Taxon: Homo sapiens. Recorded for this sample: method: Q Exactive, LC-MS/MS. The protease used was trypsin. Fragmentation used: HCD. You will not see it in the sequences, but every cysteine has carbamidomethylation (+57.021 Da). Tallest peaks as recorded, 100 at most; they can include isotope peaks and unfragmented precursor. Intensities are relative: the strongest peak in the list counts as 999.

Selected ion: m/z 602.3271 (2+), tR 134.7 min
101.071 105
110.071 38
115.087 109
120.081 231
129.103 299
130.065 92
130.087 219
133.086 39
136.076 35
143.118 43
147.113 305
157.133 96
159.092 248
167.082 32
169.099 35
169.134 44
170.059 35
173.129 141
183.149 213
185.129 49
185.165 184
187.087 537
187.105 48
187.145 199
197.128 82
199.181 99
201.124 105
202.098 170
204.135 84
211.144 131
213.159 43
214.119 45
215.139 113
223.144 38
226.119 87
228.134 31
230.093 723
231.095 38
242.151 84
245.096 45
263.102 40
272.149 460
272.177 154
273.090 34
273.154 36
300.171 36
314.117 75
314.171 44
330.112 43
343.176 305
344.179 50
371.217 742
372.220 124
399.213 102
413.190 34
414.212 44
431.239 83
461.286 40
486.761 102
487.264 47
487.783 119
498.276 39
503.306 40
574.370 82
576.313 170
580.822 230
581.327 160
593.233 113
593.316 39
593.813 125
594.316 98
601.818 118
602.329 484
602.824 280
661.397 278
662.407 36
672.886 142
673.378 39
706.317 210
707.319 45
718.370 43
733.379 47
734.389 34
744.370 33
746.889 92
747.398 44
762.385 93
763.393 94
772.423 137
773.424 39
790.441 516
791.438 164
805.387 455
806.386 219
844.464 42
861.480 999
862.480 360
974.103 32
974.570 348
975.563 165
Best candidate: [Carbamyl]-WLAESIRTGK (0.99)
Molecular formula: C53H86N16O16
Calculated monoisotopic mass: 1202.6408 Da
Matched intensity: 44%
Cleavages seen: 8 of 9
Peak assignments: 129.10 = y(1)-H2O, 130.09 = y(1)-NH3, 147.11 = y(1), 159.09 = W immonium, 187.11 = y(2)-NH3, 202.10 = a(1), 204.14 = y(2), 230.09 = b(1), 231.10 = b(1) M+1, 314.17 = internal LAE, 343.18 = b(2), 344.18 = b(2) M+1, 414.21 = b(3), 431.24 = y(8) 2+, 461.29 = y(4), 487.78 = y(9) 2+, 574.37 = y(5), 593.32 = precursor-H2O 2+, 593.81 = precursor-NH3 2+, 594.32 = precursor-NH3 2+ M+1, 602.33 = precursor 2+, 661.40 = y(6), 772.42 = y(7)-H2O, 773.42 = y(7)-H2O M+1, 790.44 = y(7), 791.44 = y(7) M+1, 844.46 = y(8)-NH3, 861.48 = y(8), 862.48 = y(8) M+1, 974.57 = y(9)